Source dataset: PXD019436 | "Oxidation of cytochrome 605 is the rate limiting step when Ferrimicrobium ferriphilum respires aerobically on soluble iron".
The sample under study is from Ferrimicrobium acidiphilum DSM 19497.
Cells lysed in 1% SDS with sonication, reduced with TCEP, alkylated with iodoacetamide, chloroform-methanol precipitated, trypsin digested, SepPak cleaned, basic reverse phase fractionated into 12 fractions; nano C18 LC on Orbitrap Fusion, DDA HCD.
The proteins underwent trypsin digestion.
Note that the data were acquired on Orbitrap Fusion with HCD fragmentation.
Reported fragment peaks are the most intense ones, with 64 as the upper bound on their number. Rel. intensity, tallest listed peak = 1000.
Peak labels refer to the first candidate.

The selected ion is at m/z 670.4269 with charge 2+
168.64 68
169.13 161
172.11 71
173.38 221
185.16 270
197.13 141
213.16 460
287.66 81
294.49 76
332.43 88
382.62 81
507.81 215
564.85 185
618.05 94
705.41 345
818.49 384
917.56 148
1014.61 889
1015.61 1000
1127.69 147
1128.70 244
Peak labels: y6 (705.41), y7 (818.49), y8 (917.56), y9 (1014.61), y9^2+ (507.81), y10 (1127.69), b2 (213.16), a2 (185.16), int(PV-28) (169.13), int(PV) (197.13), y9 M+1 (1015.61)
Best hit: IVLPVLGVNLFR, 90%
Modifications: none
Monoisotopic mass: 1338.8387 Da
Precursor error: +0.4 ppm
Explained intensity: 77%
Cleavages seen: 5 of 11
Source protein: GIY-YIG domain-containing protein (FEAC_14220, A0A0D8FUK1)
Residues: 161-172